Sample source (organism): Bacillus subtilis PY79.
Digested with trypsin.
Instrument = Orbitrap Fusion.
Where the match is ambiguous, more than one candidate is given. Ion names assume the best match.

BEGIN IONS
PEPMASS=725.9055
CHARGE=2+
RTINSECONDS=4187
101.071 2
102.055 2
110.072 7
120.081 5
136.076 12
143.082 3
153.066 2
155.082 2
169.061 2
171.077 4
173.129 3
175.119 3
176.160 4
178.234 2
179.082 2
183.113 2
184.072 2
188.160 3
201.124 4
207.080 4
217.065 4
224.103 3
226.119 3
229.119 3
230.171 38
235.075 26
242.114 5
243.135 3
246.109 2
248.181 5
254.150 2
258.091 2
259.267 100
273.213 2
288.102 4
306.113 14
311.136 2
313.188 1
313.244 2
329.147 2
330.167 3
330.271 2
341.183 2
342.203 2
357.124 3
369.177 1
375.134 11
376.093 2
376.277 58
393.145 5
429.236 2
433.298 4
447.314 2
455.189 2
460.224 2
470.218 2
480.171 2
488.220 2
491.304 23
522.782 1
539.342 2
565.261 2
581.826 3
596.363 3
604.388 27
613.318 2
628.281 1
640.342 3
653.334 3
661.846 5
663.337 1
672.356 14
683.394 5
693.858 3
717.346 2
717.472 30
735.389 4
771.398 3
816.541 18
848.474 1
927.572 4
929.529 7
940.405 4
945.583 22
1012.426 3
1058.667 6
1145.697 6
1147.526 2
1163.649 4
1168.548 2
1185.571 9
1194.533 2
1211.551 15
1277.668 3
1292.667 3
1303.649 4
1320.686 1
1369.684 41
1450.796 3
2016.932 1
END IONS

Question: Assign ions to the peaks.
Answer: 376.277: y1, 491.304: y2, 604.388: y3, 717.472: y4, 816.541: y5, 945.583: y6, 1058.667: y7, 1145.697: y8, 235.075: b2, 306.113: b3, 393.145: b4, 927.572: y6-18, 171.077: b2-64, 217.065: b2-18, 242.114: b3-64, 288.102: b3-18, 329.147: b4-64, 375.134: b4-18, 488.220: b5-18, 207.080: a2, 246.109: int(SAS), 330.167: int(SIE), 342.203: int(IEV), 429.236: int(SIEV), 102.055: imm E, 230.171: whole tag

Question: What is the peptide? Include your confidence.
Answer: M(+15.99)SASIEVLLDK(+229.16) (prob. 99%)

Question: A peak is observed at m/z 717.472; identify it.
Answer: That peak, m/z 717.472, is y4: the last 4 residues (LLDK), charge 1+.

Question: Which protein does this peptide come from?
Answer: Sporulation-specific protease YabG (yabG, P37548), residues 145 to 155.

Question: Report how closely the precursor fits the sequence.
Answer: The computed m/z is 725.9049; the error is therefore +0.9 ppm.